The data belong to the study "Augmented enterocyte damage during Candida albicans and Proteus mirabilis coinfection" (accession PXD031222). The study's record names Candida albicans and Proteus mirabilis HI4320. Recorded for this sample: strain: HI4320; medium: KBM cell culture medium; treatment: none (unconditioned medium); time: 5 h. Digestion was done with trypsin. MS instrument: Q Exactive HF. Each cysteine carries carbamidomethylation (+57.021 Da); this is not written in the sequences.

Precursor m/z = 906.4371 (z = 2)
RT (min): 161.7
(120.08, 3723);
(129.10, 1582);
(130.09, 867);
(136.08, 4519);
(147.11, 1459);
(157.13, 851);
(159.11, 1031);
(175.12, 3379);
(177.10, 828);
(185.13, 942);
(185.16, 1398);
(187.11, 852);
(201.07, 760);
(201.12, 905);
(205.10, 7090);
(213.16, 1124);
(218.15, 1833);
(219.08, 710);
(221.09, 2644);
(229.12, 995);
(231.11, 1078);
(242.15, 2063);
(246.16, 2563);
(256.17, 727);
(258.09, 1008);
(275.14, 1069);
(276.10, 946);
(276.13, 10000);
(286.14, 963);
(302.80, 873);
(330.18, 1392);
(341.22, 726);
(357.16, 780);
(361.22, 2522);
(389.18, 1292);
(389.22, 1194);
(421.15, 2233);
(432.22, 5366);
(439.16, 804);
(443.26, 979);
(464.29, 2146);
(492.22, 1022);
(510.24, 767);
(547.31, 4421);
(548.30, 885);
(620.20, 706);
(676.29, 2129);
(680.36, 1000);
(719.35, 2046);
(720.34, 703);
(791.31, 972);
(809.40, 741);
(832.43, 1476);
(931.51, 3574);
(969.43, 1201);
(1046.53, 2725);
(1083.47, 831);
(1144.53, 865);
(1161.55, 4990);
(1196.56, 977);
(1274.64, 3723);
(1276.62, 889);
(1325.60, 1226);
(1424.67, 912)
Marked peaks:
175.12: y1
719.35: y6
832.43: y7
931.51: y8
1046.53: y9
1161.55: y10
1274.64: y11
221.09: b2
439.16: b4
1144.53: y10-NH3
421.15: b4-H2O
258.09: int. GMS-H2O
276.10: int. GMS
136.08: Y immonium
Match: YGMSVLN[+0.9840]DVLGDLMQR (prob. 99%)
Molecular formula: C77H126N20O26S2; Calculated mass: 1810.8594 Da; Precursor mass error: +0.2 ppm; Bond coverage: 9 of 15; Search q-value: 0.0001; Protein: Trigger factor (tig, B4EU52); Protein's organism: Proteus mirabilis; Order taken from the database: Y1-G2, M3-S4, G11-Q15